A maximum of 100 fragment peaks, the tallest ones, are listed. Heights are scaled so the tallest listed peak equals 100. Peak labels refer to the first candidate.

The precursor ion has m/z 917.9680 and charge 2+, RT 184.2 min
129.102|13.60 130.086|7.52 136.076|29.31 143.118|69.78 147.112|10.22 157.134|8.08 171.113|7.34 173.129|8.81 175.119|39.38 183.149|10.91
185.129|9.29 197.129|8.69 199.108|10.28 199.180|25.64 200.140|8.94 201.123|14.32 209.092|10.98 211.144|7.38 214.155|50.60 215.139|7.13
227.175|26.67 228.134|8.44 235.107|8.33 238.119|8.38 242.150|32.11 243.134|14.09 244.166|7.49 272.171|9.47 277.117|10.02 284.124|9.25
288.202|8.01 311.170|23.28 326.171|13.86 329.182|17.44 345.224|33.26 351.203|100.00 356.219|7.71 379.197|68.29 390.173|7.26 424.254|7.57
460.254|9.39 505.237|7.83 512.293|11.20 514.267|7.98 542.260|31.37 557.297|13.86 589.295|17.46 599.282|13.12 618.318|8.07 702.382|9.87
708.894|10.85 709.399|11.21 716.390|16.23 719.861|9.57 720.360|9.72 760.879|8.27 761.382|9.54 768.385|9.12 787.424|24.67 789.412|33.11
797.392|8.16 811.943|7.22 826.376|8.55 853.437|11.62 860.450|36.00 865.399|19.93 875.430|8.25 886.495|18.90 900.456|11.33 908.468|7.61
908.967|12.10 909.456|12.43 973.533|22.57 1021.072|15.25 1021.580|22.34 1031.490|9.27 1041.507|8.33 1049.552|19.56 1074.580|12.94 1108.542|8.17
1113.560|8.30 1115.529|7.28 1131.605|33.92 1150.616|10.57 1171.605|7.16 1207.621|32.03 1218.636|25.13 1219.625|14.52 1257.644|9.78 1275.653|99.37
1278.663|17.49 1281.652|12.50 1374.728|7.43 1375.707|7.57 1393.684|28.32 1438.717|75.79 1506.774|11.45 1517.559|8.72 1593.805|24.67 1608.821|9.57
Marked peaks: 175.119 y1; 288.202 y2; 345.224 y3; 460.254 y4; 589.295 y5; 702.382 y6; 789.412 y7; 860.450 y8; 973.533 y9; 1074.580 y10; 1131.605 y11; 1218.636 y12; 1275.653 y13; 1438.717 y14; 719.861 y14(2+); 1608.821 y16; 853.437 y17(2+); 284.124 b3; 557.297 y11-H2O(2+); 1257.644 y13-H2O; 209.092 b2-H2O; 379.197 b4-H2O; 542.260 b5-H2O; 599.282 b6-H2O; 1115.529 b12-H2O; 199.108 a2; 908.967 p-H2O(2+); 909.456 p-NH3(2+); 143.118 GI-CO internal; 157.134 LA-CO internal; 171.113 GI internal; 173.129 SI-CO internal; 185.129 LA internal; 197.129 TL-H2O internal; 201.123 SI internal; 215.139 TL internal; 243.134 IE internal; 136.076 Imm-Y; 720.360 y14(2+)+i
Putative IDs: {"EPGIYGSGTLASIEDGLR": 0.90}
Molecular formula: C79H127N21O29; Monoisotopic mass: 1833.9109 Da; Precursor error: +5.8 ppm; Explained intensity: 49%; Neutral mass: 1833.921 Da; Residues the ladder does not order: none

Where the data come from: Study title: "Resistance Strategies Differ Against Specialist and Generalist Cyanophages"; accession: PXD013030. The sample: organism: Synechococcus; treatment: cyanophage infection. The digestion used trypsin. Instrument and fragmentation method: Q Exactive, HCD.